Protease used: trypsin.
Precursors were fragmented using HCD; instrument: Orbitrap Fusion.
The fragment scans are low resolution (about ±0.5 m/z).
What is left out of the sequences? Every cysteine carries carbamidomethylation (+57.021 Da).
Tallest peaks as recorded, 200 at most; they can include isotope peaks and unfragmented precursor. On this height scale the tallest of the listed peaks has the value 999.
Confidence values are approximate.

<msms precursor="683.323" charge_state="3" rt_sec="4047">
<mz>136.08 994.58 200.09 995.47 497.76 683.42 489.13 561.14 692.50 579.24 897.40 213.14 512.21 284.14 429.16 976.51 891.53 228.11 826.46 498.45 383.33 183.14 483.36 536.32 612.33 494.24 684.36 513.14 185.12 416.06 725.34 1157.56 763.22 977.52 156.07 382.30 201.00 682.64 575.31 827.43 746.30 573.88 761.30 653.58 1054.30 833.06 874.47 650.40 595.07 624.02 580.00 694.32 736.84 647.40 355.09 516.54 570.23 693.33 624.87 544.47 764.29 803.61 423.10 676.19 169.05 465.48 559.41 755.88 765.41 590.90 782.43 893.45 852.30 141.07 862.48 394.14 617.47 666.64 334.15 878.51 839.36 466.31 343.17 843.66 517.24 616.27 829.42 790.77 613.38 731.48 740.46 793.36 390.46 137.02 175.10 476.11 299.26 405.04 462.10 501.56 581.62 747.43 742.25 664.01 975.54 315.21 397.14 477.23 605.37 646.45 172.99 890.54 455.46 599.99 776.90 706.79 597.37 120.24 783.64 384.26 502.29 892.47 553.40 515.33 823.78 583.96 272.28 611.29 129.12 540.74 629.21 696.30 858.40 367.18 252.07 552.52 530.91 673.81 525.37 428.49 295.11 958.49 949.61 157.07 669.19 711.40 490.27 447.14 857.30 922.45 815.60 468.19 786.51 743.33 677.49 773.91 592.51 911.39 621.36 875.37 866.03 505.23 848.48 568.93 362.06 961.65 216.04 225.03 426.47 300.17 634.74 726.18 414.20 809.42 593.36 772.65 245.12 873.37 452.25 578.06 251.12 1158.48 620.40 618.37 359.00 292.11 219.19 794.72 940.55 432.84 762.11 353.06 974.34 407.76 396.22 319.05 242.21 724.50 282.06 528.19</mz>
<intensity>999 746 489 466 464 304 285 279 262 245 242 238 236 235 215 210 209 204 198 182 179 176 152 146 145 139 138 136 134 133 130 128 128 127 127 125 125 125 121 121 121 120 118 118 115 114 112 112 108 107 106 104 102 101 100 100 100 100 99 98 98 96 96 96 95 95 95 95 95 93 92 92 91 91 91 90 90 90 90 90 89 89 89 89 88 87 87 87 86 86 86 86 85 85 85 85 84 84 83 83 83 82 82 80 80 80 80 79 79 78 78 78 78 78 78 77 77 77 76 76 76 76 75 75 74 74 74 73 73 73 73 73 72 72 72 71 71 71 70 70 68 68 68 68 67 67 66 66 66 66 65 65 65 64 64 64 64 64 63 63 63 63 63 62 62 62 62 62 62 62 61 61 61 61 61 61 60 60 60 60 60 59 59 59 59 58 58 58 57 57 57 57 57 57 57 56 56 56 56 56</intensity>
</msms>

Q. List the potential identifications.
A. NLADFMAQYPATNVEVAGH (confident)

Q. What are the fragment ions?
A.
120.24,F immonium
136.08,Y immonium
156.07,y1
200.09,a2
213.14,y2
228.11,b2
284.14,y3
299.26,b3
383.33,y4
414.20,b4
497.76,y10(2+)
512.21,y5
579.24,y11(2+)
611.29,y6
725.34,y7
726.18,y7 13C
826.46,y8
827.43,y8 13C
891.53,b8
892.47,b8 13C
897.40,y9
994.58,y10
995.47,y10 13C
1157.56,y11
1158.48,y11 13C

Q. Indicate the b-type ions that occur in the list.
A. b2, b3, b4 and b8.

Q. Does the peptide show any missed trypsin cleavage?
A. Missed sites: 0.

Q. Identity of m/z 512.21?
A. m/z 512.21: y5, the last 5 residues (EVAGH), charge 1+.

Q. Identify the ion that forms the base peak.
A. m/z 136.08 is assigned as Y immonium, that is, the immonium ion of tyrosine.